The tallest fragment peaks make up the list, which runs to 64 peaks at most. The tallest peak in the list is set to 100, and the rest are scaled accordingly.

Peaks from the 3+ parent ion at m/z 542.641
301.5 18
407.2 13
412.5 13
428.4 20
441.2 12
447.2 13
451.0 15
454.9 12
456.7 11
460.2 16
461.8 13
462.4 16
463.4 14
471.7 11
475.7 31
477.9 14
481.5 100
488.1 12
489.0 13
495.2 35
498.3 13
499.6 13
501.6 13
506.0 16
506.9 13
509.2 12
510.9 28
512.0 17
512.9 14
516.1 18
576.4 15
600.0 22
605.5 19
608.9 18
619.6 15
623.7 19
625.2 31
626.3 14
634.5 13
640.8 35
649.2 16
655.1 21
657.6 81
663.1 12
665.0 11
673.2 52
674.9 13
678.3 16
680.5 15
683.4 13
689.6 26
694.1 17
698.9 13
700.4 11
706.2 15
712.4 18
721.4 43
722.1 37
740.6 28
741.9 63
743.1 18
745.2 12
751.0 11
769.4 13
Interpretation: ALKDVKGQIGAPM(ox)PGK (confidence 99%)
PTMs: oxidation on M13; Calculated monoisotopic mass: 1624.8971 Da; Matched intensity: 27%; Observed mass: 1624.901 Da; Order not shown by the fragments: A1-L2, V5-I9, A11-G15
Ion assignments: 428.4 is b4; 481.5 is y14 3+; 506.0 is b10 2+; 600.0 is y12 2+; 657.6 is y13 2+; 673.2 is y7; 721.4 is y14 2+; 740.6 is b15 2+

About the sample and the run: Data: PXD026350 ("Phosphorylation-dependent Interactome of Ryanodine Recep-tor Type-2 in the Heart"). This sample is of Mus musculus origin. Conditions of this sample: material: heart ventricle lysate. Protease for the digest: trypsin. Fragment spectra were generated by CID and measured on LTQ Orbitrap Discovery. Fragment m/z values are accurate only to about 0.5.